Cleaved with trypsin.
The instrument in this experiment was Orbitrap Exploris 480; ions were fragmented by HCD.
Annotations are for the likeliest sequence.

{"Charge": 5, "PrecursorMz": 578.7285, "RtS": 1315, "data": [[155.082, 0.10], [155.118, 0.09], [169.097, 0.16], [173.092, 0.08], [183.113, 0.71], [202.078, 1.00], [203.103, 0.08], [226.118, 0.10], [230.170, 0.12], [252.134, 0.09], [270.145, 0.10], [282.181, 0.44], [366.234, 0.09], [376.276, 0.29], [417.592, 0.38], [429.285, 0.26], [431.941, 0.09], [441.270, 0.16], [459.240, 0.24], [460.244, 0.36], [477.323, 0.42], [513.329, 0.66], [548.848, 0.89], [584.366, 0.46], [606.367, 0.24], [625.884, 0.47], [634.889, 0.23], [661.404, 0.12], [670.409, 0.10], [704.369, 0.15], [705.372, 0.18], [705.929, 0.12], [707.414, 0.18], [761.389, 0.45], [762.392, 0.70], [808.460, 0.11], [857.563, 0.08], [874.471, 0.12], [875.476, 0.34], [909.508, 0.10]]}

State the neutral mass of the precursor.
M = (m/z − 1.00728) × 5 = 2888.606 Da.

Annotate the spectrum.
376.276 y1 +K(+229.16); 477.323 y2 +T; 606.367 y3 +E; 707.414 y4 +T; 808.460 y5 +T; 909.508 y6 +T; 857.563 b5; 429.285 b5++; 513.329 b7++ +PA; 548.848 b8++ +A; 584.366 b9++ +A; 634.889 b10++ +T; 670.409 b11++ +A; 705.929 b12++ +A; 625.884 b10-H2O++; 661.404 b11-H2O++; 155.082 AT-H2O internal; 169.097 AP internal; 173.092 AT internal; 203.103 TT internal; 252.134 PAT-H2O internal; 270.145 PAT internal; 230.170 intact tag

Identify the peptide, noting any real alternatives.
#1 (+229.16)-K(+229.16)GAAAPAAATAAAPATTETTTETK(+229.16) (confidence 0.99)

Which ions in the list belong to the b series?
b5, b7, b8, b9, b10, b11 and b12.

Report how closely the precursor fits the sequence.
theoretical_mz=578.7285; error=-0.1 ppm.